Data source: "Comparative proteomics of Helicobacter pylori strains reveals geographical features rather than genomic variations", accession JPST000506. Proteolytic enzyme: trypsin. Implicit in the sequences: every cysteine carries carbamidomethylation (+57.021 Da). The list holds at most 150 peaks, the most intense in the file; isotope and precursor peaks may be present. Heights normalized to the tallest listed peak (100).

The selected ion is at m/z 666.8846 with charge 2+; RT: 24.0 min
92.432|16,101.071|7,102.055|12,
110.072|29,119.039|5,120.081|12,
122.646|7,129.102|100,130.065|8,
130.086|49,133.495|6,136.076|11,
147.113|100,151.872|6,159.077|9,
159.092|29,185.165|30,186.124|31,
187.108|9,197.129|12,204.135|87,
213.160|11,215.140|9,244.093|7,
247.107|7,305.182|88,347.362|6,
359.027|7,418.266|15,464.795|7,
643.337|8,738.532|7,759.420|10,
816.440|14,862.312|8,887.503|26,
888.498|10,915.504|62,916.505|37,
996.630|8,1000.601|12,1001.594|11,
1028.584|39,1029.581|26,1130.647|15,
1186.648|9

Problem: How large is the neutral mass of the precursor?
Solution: 1331.755 Da; that is (m/z − 1.00728) times 2.

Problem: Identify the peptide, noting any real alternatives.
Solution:
* LVNRFEGVLTGK: 99%

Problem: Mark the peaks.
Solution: 147.113 -> y1, 129.102 -> y1-H2O, 305.182 -> y3, 204.135 -> y2, 915.504 -> b8, 130.086 -> y1-NH3, 1028.584 -> b9, 916.505 -> b8 iso1, 186.124 -> y2-H2O, 185.165 -> a2, 1029.581 -> b9 iso1, 418.266 -> y4, 816.440 -> b7, 197.129 -> LT-H2O internal, 120.081 -> Imm-F, 102.055 -> Imm-E, 1000.601 -> a9, 213.160 -> b2, 759.420 -> b6, 215.140 -> LT internal, 159.077 -> TG internal, 187.108 -> y2-NH3

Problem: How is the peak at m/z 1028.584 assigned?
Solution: The m/z 1028.584 peak is b9, meaning the first 9 residues (LVNRFEGVL), charge 1+.

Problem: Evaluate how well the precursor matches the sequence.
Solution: Compared with the calculated m/z (666.8853), the error amounts to -1.1 ppm.